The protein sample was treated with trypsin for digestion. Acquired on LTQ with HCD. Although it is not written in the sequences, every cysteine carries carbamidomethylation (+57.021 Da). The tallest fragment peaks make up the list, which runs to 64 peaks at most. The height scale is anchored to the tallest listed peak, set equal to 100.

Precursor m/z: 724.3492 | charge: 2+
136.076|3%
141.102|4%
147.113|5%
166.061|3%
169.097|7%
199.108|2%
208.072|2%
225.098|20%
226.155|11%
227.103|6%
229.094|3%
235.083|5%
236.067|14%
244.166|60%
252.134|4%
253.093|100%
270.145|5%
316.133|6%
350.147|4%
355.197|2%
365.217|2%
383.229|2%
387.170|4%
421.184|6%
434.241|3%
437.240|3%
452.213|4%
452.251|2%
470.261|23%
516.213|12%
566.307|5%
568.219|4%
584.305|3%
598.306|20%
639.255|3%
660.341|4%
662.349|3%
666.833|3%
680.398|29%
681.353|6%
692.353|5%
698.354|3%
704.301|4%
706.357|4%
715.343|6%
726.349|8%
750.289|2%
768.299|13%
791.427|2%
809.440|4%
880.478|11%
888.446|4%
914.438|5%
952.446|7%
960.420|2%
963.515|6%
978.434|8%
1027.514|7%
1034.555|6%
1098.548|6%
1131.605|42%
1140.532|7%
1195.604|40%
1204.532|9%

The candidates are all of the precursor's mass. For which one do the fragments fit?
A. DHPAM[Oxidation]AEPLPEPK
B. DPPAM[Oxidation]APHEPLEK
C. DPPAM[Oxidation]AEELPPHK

Select A (DHPAM[Oxidation]AEPLPEPK). Totals of matched b and y ions: 19 for A, 2 for B and 2 for C.

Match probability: 0.99
Peak annotations: 141.10 [internal PA-CO]; 147.11 [y(1)]; 169.10 [internal PA]; 199.11 [internal EP-CO]; 225.10 [a(2)]; 226.16 [y(2)-H2O]; 227.10 [internal EP]; 235.08 [b(2)-H2O]; 244.17 [y(2)]; 253.09 [b(2)]; 316.13 [internal PAM[Oxidation]]; 350.15 [b(3)]; 355.20 [y(3)-H2O]; 387.17 [internal PAM[Oxidation]A]; 421.18 [b(4)]; 437.24 [internal EPLP]; 452.25 [y(4)-H2O]; 470.26 [y(4)]; 516.21 [internal PAM[Oxidation]AE]; 566.31 [y(11)-CH4SO²⁺]; 568.22 [b(5)]; 598.31 [y(11)²⁺]; 639.26 [b(6)]; 666.83 [y(12)²⁺]; 680.40 [y(6)]; 692.35 [precursor-CH4SO²⁺]; 704.30 [b(7)-CH4SO]; 715.34 [precursor-H2O²⁺]; 750.29 [b(7)-H2O]; 768.30 [b(7)]; 791.43 [y(7)-H2O]; 809.44 [y(7)]; 880.48 [y(8)]; 914.44 [b(9)-CH4SO]; 960.42 [b(9)-H2O]; 963.52 [y(9)-CH4SO]; 978.43 [b(9)]; 1027.51 [y(9)]; 1034.56 [y(10)-CH4SO]; 1098.55 [y(10)]; 1131.61 [y(11)-CH4SO]; 1140.53 [b(11)-CH4SO]; 1195.60 [y(11)]; 1204.53 [b(11)]